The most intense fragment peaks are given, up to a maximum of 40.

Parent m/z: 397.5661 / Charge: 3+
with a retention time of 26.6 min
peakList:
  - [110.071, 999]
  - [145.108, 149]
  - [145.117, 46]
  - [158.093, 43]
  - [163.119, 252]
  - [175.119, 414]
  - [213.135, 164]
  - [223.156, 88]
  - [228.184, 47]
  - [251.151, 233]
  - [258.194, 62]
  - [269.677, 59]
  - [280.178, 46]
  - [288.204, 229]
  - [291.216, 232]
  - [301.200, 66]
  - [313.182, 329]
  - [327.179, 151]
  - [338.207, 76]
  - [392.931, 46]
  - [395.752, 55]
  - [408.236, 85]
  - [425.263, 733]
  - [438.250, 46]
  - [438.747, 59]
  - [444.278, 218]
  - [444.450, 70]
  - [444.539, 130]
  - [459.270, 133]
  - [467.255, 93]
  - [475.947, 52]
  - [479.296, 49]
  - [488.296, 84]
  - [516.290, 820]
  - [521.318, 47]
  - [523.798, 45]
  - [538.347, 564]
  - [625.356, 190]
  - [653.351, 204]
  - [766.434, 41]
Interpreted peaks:
  110.071 H immonium
  145.108 tag ion
  158.093 y1-NH3
  175.119 y1
  213.135 y3^2+
  223.156 internal-HL-CO
  251.151 internal-HL
  258.194 b1
  269.677 y4^2+
  288.204 y2
  327.179 b6^2+
  338.207 y5^2+
  408.236 y3-NH3
  425.263 y3
  438.747 y8^2+
  459.270 b4
  467.255 y9^2+
  488.296 a5
  516.290 b5
  521.318 y4-NH3
  538.347 y4
  625.356 a6
  653.351 b6
  766.434 b7
Proposed peptides:
* (+144.10)-LGSGGHLHLR	0.99
Modified residues: an iTRAQ 4-plex tag on the N-terminus
Elemental formula: C49[13C]3H87N18[15N]O13
Monoisotopic mass: 1189.6802 Da
Precursor mass error: -3.1 ppm
Protein match: Growth/differentiation factor 15 (GDF15, Q99988)
Position in protein: 95-104
Protein's organism: Homo sapiens
Order taken from the database: S3-G4

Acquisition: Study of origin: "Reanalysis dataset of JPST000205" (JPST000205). Organism of origin: Homo sapiens. Quantitative proteomics comparing a metastatic clone of the colorectal cancer cell line HCT116 with its non-metastatic parent clone. Samples were iTRAQ 4-plex labelled (metastatic: 116/117. iTRAQ 4-plex labelled peptides from HCT116 clones, SCX fractionation, reversed-phase LC-MS/MS on LTQ Orbitrap Velos with HCD (and CID) fragmentation. Sample details: strain: HCT116; material: cells; health: colorectal cancer; itraq mix: metastatic clone (116, 117) vs non-metastatic parent clone (114, 115). Proteins were cut into peptides with trypsin. Analysis was carried out on LTQ Orbitrap Velos.